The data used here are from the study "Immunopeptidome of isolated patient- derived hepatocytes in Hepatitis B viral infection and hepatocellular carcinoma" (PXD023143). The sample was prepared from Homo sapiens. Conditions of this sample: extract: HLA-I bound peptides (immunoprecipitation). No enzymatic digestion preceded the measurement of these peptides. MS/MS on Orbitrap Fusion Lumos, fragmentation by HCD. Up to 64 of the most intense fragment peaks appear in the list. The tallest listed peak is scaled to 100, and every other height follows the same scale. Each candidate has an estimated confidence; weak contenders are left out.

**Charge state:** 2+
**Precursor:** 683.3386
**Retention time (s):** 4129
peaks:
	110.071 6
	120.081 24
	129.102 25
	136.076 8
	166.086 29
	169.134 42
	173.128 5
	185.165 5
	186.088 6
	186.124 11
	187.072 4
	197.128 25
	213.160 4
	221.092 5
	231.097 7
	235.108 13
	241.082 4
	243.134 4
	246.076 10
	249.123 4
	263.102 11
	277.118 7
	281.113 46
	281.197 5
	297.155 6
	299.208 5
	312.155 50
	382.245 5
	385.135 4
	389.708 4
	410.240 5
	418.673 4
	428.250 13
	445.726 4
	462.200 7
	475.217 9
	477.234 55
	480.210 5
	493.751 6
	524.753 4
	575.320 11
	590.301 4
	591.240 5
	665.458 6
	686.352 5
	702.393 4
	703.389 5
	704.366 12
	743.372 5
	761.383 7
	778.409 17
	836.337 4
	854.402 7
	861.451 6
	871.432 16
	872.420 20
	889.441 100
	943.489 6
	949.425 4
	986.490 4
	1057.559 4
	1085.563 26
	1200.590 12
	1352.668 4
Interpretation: GKIEFEGQPVDF 0.99
Modified residues: none; Theoretical neutral mass: 1364.6612 Da; Precursor error: +1.0 ppm; Matched intensity: 74%; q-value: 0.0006; Source protein: Carbamoyl-phosphate synthase [ammonia], mitochondrial (CPS1, P31327); Protein's organism: Homo sapiens; Residues the ladder does not order: G1-K2
Identified fragments: b8 at 889.441, y4 at 477.234, PVD internal at 312.155, y2 at 281.113, PV-CO internal at 169.134, y1 at 166.086, b10 at 1085.563, PV internal at 197.128, Imm-F at 120.081, b8-NH3 at 872.420, b8-H2O at 871.432, b4 at 428.250, b6 at 704.366, b11 at 1200.590, b2 at 186.124, y2-H2O at 263.102, b5 at 575.320, b7 at 761.383, FEGQ internal at 462.200, EF internal at 277.118, GQ internal at 186.088, a8 at 861.451, b9(2+) at 493.751, b3-H2O at 281.197, b7-H2O at 743.372, b3 at 299.208, b6-H2O at 686.352, b4-H2O at 410.240, IE internal at 243.134, b9 at 986.490, EG internal at 187.072, EF-CO internal at 249.123